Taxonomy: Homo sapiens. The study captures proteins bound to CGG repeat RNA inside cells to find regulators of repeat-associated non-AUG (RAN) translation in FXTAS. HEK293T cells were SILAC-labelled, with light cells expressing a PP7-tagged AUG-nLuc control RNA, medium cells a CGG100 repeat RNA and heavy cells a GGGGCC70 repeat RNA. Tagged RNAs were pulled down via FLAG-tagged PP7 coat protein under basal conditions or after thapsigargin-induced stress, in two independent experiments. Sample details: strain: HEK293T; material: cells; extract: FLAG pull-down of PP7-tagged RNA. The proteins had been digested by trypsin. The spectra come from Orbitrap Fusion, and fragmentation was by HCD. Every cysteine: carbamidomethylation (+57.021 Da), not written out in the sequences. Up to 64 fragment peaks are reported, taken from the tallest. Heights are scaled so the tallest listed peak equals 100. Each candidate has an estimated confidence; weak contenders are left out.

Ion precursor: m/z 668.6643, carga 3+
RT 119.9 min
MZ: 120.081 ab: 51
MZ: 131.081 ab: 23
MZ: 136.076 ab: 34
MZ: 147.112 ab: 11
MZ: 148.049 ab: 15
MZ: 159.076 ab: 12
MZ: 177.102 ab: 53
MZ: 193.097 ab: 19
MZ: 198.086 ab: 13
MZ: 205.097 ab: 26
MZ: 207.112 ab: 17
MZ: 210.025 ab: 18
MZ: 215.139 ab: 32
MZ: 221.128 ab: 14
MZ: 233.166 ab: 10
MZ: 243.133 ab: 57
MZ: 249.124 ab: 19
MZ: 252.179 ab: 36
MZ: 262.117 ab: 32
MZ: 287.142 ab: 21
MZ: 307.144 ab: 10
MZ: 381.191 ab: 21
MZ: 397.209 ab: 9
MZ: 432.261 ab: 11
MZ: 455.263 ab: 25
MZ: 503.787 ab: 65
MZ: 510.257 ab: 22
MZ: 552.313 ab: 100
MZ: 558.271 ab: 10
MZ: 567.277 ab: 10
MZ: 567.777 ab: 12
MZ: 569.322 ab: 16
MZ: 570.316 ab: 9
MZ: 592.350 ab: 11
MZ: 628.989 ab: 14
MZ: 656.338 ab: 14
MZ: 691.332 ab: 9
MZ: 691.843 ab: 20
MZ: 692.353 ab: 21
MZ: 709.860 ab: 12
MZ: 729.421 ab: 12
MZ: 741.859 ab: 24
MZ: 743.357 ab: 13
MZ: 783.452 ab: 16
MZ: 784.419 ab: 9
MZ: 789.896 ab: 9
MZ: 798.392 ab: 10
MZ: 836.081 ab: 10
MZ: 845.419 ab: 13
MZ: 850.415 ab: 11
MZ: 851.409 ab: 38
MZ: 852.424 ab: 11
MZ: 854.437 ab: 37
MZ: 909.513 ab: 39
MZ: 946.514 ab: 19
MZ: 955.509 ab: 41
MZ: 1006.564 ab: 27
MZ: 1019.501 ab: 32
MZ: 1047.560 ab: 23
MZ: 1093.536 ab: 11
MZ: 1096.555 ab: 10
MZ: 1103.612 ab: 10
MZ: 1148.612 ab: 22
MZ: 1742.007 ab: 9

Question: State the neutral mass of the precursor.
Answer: In daltons, 2002.971, from (m/z − 1.00728) × 3.

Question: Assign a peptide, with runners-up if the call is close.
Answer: GFGFITFTNPEHASVAM[+15.9949]R[+6.0201]
Probability correct: 0.95

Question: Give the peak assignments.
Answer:
120.081: immonium F
177.102: a2+
205.097: b2+
262.117: b3+
397.209: y7++
510.257: y9++
558.271: y10-H2O++
567.277: y10++
567.777: y10++ isotope
592.350: y6-CH4SO+
656.338: y6+
691.332: y12++
709.860: y13-CH4SO++
741.859: y13++
789.896: y14-NH3++
798.392: y14++
955.509: y9-CH4SO+
1019.501: y9+

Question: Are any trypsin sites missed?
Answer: None were missed.

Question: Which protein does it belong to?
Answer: RNA-binding protein 3 (RBM3, P98179), residues 48 to 65.

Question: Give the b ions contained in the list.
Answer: b2 and b3.